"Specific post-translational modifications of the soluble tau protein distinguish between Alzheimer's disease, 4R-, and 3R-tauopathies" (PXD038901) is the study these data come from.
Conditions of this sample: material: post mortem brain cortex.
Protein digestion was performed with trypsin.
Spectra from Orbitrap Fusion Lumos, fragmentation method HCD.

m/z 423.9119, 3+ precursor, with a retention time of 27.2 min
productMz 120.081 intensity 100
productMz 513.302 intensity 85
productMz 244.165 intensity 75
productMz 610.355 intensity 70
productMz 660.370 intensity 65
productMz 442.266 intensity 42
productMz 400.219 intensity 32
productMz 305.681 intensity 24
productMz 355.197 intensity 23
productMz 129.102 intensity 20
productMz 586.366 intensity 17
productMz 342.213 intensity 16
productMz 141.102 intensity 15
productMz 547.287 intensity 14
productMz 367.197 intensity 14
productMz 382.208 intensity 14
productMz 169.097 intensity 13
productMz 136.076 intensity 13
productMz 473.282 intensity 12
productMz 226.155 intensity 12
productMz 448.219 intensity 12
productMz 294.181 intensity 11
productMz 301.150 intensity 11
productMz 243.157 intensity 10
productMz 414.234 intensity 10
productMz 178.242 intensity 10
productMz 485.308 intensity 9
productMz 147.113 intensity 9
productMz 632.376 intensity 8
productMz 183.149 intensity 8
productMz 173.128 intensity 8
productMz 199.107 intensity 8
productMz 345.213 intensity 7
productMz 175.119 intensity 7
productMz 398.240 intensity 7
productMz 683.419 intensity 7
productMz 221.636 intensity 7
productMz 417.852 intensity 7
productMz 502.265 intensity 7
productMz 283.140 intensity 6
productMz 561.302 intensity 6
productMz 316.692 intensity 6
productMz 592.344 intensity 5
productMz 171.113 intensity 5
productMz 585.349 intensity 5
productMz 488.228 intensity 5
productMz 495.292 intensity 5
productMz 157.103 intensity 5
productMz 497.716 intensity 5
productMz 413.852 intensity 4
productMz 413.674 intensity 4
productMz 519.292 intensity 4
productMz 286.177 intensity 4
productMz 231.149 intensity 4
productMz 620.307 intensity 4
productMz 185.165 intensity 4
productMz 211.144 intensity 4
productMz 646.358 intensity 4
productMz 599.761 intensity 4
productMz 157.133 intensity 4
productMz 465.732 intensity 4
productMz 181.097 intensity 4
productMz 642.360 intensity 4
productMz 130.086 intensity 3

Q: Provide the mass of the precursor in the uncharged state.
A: The value is 1268.714 Da, the product of (m/z − 1.00728) and 3.

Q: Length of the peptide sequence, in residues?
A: Residue count: 12.

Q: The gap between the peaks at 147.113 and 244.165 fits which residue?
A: The gap is 97.052, which matches proline (P), residue mass 97.053.

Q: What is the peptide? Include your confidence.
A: DGKVIFPAPTPK, confident

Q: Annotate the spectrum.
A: 147.11 [y1] | 244.17 [y2] | 345.21 [y3] | 442.27 [y4] | 221.64 [y4^2] | 610.36 [y6] | 305.68 [y6^2] | 301.15 [b3] | 400.22 [b4] | 513.30 [b5] | 660.37 [b6] | 129.10 [y1-H2O] | 130.09 [y1-NH3] | 226.16 [y2-H2O] | 592.34 [y6-H2O] | 283.14 [b3-H2O] | 382.21 [b4-H2O] | 495.29 [b5-H2O] | 642.36 [b6-H2O] | 485.31 [a5] | 632.38 [a6] | 141.10 [internal-PA-CO] | 169.10 [internal-PA] | 171.11 [internal-PT-CO] | 181.10 [internal-PT-H2O] | 199.11 [internal-PT] | 367.20 [internal-PAPT] | 120.08 [immonium F]

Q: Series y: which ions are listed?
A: y1, y2, y3, y4 and y6.

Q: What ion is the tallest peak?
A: m/z 120.081 is assigned as immonium F, that is, the immonium ion of phenylalanine.

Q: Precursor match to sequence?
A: The computed m/z is 423.9116; the error is therefore +0.8 ppm.

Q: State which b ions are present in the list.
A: b3, b4, b5 and b6.